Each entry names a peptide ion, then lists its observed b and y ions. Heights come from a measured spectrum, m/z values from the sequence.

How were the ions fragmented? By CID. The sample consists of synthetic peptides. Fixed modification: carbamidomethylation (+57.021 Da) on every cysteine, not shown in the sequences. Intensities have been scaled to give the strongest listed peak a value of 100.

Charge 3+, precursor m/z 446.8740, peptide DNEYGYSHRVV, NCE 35
187.132 1 = y3²⁺;
217.155 1 = y2;
230.077 8 = b2;
255.661 1 = y4²⁺;
299.177 2 = y5²⁺;
359.120 5 = b3;
373.256 1 = y3;
380.709 5 = y6²⁺;
409.219 59 = y7²⁺;
483.683 1 = b8²⁺;
490.751 32 = y8²⁺;
510.315 1 = y4;
522.183 1 = b4;
555.272 100 = y9²⁺;
561.734 4 = b9²⁺;
579.205 1 = b5;
597.347 1 = y5;
611.268 5 = b10²⁺;
612.294 5 = y10²⁺;
742.268 1 = b6;
760.410 1 = y6;
817.432 1 = y7;
829.300 1 = b7;
966.359 1 = b8

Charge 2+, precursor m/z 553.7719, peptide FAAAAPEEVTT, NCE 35
219.113 14 = b2;
221.113 13 = y2;
290.150 9 = b3;
320.182 11 = y3;
361.187 13 = b4;
432.224 80 = b5;
449.224 4 = y4;
529.277 5 = b6;
578.267 1 = y5;
658.320 7 = b7;
675.320 100 = y6;
746.357 15 = y7;
787.362 74 = b8;
817.394 7 = y8;
886.430 52 = b9;
888.431 12 = y9;
959.468 1 = y10;
987.478 30 = b10

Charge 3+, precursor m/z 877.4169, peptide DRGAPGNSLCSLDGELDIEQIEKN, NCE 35
249.127 1 = b5²⁺;
252.145 1 = y4²⁺;
261.156 3 = y2;
272.135 1 = b2;
316.174 1 = y5²⁺;
329.157 1 = b3;
378.175 1 = b8²⁺;
390.198 5 = y3;
400.194 7 = b4;
434.717 1 = b9²⁺;
437.237 1 = y7²⁺;
497.247 1 = b5;
503.282 4 = y4;
514.733 2 = b10²⁺;
551.293 1 = y9²⁺;
554.268 1 = b6;
558.249 2 = b11²⁺;
614.791 5 = b12²⁺;
631.341 8 = y5;
644.325 1 = y11²⁺;
668.311 4 = b7;
672.304 7 = b13²⁺;
700.815 2 = b14²⁺;
755.343 5 = b8;
758.380 2 = y13²⁺;
760.384 13 = y6;
765.336 13 = b15²⁺;
821.878 10 = b16²⁺;
868.427 8 = b9;
879.392 1 = b17²⁺;
881.912 1 = y15²⁺;
935.934 20 = b18²⁺;
938.454 1 = y16²⁺;
981.970 1 = y17²⁺;
988.495 10 = y8;
1000.455 17 = b19²⁺;
1028.458 3 = b10;
1038.991 1 = y18²⁺;
1064.484 19 = b20²⁺;
1067.502 1 = y19²⁺;
1101.579 6 = y9;
1115.490 4 = b11;
1116.028 4 = y20²⁺;
1121.026 42 = b21²⁺;
1151.547 1 = y21²⁺;
1180.058 1 = y22²⁺;
1185.547 100 = b22²⁺;
1228.574 2 = b12;
1230.621 2 = y10;
1249.595 34 = b23²⁺;
1287.643 3 = y11;
1343.601 3 = b13;
1400.622 1 = b14;
1402.670 3 = y12;
1515.754 1 = y13;
1529.665 1 = b15;
1602.786 1 = y14;
1642.749 1 = b16;
1757.776 1 = b17;
1762.816 1 = y15;
1870.860 1 = b18;
1999.903 1 = b19

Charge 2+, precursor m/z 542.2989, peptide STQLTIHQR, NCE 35
175.119 11 = y1;
189.087 3 = b2;
277.164 1 = y4²⁺;
303.178 30 = y2;
317.146 14 = b3;
327.688 3 = y5²⁺;
384.230 7 = y6²⁺;
391.214 1 = b7²⁺;
430.230 19 = b4;
440.236 88 = y3;
448.259 30 = y7²⁺;
455.243 2 = b8²⁺;
498.783 14 = y8²⁺;
531.277 11 = b5;
553.320 43 = y4;
644.361 3 = b6;
654.368 100 = y5;
767.452 52 = y6;
781.420 18 = b7;
895.511 12 = y7;
909.479 8 = b8;
996.559 1 = y8

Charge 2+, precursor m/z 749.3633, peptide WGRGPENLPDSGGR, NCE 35
232.140 1 = y2;
244.108 1 = b2;
289.162 1 = y3;
351.182 1 = y7²⁺;
376.194 78 = y4;
400.209 8 = b3;
408.204 1 = y8²⁺;
457.231 2 = b4;
472.725 2 = y9²⁺;
491.221 2 = y5;
504.257 1 = b9²⁺;
521.252 2 = y10²⁺;
554.283 4 = b5;
588.274 20 = y6;
605.286 2 = b11²⁺;
627.813 11 = y12²⁺;
633.797 1 = b12²⁺;
656.324 3 = y13²⁺;
662.307 3 = b13²⁺;
683.326 18 = b6;
701.358 6 = y7;
797.369 7 = b7;
815.401 16 = y8;
910.453 15 = b8;
944.443 1 = y9;
1007.506 3 = b9;
1041.496 8 = y10;
1098.517 23 = y11;
1122.533 100 = b10;
1209.565 1 = b11;
1254.619 1 = y12;
1266.586 1 = b12;
1311.640 1 = y13;
1323.608 4 = b13

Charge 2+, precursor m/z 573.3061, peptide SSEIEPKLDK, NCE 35
175.071 5 = b2;
262.140 7 = y2;
300.689 2 = y5²⁺;
304.114 27 = b3;
375.224 9 = y3;
417.198 14 = b4;
421.753 11 = y7²⁺;
486.274 52 = y8²⁺;
500.253 2 = b9²⁺;
503.319 4 = y4;
529.790 27 = y9²⁺;
546.241 28 = b5;
600.372 100 = y5;
643.293 1 = b6;
729.414 84 = y6;
771.388 2 = b7;
842.498 72 = y7;
884.472 10 = b8;
971.541 19 = y8;
999.499 32 = b9;
1058.573 1 = y9

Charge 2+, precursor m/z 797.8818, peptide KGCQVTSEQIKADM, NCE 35
265.085 1 = y2;
336.122 1 = y3;
346.154 1 = b3;
381.184 1 = b7²⁺;
445.705 2 = b8²⁺;
461.221 1 = y8²⁺;
464.217 17 = y4;
474.213 1 = b4;
509.735 2 = b9²⁺;
561.279 1 = y10²⁺;
566.277 2 = b10²⁺;
573.281 7 = b5;
577.301 6 = y5;
625.308 1 = y11²⁺;
630.324 4 = b11²⁺;
665.843 52 = b12²⁺;
674.329 8 = b6;
705.324 4 = y12²⁺;
705.360 4 = y6;
723.356 100 = b13²⁺;
761.361 4 = b7;
834.403 2 = y7;
890.404 9 = b8;
921.435 5 = y8;
1018.462 20 = b9;
1022.482 10 = y9;
1121.551 3 = y10;
1131.546 55 = b10;
1249.609 1 = y11;
1259.641 4 = b11;
1330.678 1 = b12;
1409.640 1 = y12;
1445.705 1 = b13;
1466.661 5 = y13

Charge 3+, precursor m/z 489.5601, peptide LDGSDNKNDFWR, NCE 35
175.119 1 = y1;
181.103 1 = y2²⁺;
229.118 18 = b2;
254.637 2 = y3²⁺;
286.140 2 = b3;
312.150 1 = y4²⁺;
361.198 12 = y2;
365.672 1 = b7²⁺;
369.172 2 = y5²⁺;
373.172 1 = b4;
422.693 1 = b8²⁺;
433.219 2 = y6²⁺;
480.207 7 = b9²⁺;
490.241 1 = y7²⁺;
508.267 13 = y3;
547.754 14 = y8²⁺;
553.741 1 = b10²⁺;
591.270 4 = y9²⁺;
602.242 1 = b6;
619.781 100 = y10²⁺;
623.294 6 = y4;
646.781 1 = b11²⁺;
677.295 77 = y11²⁺;
730.337 2 = b7;
737.337 4 = y5;
844.380 1 = b8;
865.432 1 = y6;
959.406 1 = b9;
979.474 1 = y7

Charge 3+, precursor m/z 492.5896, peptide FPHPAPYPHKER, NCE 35
175.119 3 = y1;
191.597 1 = b3²⁺;
216.632 1 = y3²⁺;
240.124 1 = b4²⁺;
245.128 6 = b2;
285.161 2 = y4²⁺;
304.162 3 = y2;
324.169 1 = b6²⁺;
333.688 11 = y5²⁺;
382.187 16 = b3;
405.700 74 = b7²⁺;
415.219 2 = y6²⁺;
432.257 12 = y3;
454.227 2 = b8²⁺;
463.746 37 = y7²⁺;
499.264 12 = y8²⁺;
522.756 3 = b9²⁺;
547.791 100 = y9²⁺;
550.277 3 = b5;
569.315 7 = y4;
586.804 1 = b10²⁺;
616.320 33 = y10²⁺;
647.330 1 = b6;
651.325 6 = b11²⁺;
664.847 3 = y11²⁺;
666.368 12 = y5;
810.393 4 = b7;
829.432 1 = y6;
907.446 1 = b8;
926.484 5 = y7;
997.521 1 = y8;
1044.505 1 = b9;
1094.574 1 = y9

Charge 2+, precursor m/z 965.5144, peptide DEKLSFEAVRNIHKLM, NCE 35
373.172 1 = b3;
391.237 8 = y3;
486.256 5 = b4;
505.800 1 = y8²⁺;
510.256 1 = b9²⁺;
528.296 8 = y4;
541.319 1 = y9²⁺;
573.288 2 = b5;
588.306 3 = b10²⁺;
641.380 1 = y5;
645.328 1 = b11²⁺;
679.374 1 = y11²⁺;
701.870 3 = b12²⁺;
720.356 3 = b6;
722.890 1 = y12²⁺;
755.423 4 = y6;
770.399 31 = b13²⁺;
779.432 5 = y13²⁺;
834.447 87 = b14²⁺;
843.480 17 = y14²⁺;
849.399 4 = b7;
890.989 100 = b15²⁺;
908.001 60 = y15²⁺;
911.524 14 = y7;
920.436 3 = b8;
1010.593 7 = y8;
1019.504 4 = b9;
1081.630 14 = y9;
1175.605 9 = b10;
1210.672 8 = y10;
1289.648 4 = b11;
1357.741 7 = y11;
1402.733 27 = b12;
1444.773 14 = y12;
1539.791 22 = b13;
1557.857 4 = y13;
1667.886 1 = b14;
1685.952 1 = y14

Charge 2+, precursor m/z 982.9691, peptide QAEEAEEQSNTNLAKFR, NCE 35
322.187 29 = y2;
329.146 6 = b3;
450.282 46 = y3;
458.188 5 = b4;
482.272 1 = y8²⁺;
521.319 62 = y4;
529.225 5 = b5;
589.817 5 = y10²⁺;
634.404 26 = y5;
654.339 23 = y11²⁺;
658.268 12 = b6;
718.860 16 = y12²⁺;
748.446 36 = y6;
754.379 65 = y13²⁺;
787.310 14 = b7;
818.900 67 = y14²⁺;
822.379 2 = b15²⁺;
849.494 35 = y7;
895.913 3 = b16²⁺;
915.369 10 = b8;
963.537 48 = y8;
1002.401 4 = b9;
1050.569 100 = y9;
1116.444 7 = b10;
1178.628 94 = y10;
1217.492 4 = b11;
1307.670 83 = y11;
1331.535 4 = b12;
1436.713 40 = y12;
1444.619 8 = b13;
1507.750 30 = y13;
1515.656 8 = b14;
1636.792 9 = y14;
1643.751 4 = b15;
1765.835 3 = y15;
1790.819 7 = b16;
1836.872 1 = y16